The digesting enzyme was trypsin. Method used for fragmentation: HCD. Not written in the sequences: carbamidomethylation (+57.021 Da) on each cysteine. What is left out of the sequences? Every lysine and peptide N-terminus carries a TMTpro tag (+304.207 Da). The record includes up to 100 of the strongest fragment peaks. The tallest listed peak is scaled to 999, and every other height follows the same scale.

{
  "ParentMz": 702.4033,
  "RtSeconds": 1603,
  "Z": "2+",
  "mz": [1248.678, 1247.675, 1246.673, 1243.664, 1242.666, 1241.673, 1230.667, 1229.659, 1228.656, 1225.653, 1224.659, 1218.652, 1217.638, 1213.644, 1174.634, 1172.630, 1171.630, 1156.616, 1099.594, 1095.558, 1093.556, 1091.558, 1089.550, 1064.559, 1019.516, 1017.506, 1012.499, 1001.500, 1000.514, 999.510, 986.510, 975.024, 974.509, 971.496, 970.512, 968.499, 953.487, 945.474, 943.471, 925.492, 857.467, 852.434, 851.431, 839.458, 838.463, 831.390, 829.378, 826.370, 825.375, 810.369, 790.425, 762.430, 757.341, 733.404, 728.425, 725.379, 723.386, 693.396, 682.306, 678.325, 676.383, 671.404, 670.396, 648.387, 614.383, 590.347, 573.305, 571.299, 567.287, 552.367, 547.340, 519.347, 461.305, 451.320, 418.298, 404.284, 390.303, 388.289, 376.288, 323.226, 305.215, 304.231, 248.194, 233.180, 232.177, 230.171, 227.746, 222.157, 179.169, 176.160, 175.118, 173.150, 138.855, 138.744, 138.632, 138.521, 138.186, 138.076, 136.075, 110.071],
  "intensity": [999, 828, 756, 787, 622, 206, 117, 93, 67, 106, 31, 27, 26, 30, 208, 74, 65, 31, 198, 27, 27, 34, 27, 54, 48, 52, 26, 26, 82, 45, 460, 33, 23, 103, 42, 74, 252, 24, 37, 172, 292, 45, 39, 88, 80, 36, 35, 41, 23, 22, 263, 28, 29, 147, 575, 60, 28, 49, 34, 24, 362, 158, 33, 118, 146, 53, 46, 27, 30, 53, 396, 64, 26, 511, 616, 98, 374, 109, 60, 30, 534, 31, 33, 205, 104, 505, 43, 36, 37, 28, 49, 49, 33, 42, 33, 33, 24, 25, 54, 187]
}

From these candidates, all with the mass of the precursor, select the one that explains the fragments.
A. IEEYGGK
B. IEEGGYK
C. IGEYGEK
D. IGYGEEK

B, that is, IEEGGYK. Matching the b and y ions to the spectrum gives 9 for A, 12 for B, 4 for C and 4 for D.

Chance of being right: 99%
Peak labels:
- 451.320: y1
- 614.383: y2
- 671.404: y3
- 728.425: y4
- 857.467: y5
- 986.510: y6
- 418.298: b1
- 547.340: b2
- 676.383: b3
- 733.404: b4
- 790.425: b5
- 953.487: b6
- 839.458: y5-H2O
- 968.499: y6-H2O
- 390.303: a1
- 519.347: a2
- 648.387: a3
- 762.430: a5
- 925.492: a6
- 693.396: precursor-H2O^2+
- 136.075: imm(Y)
- 305.215: tag ion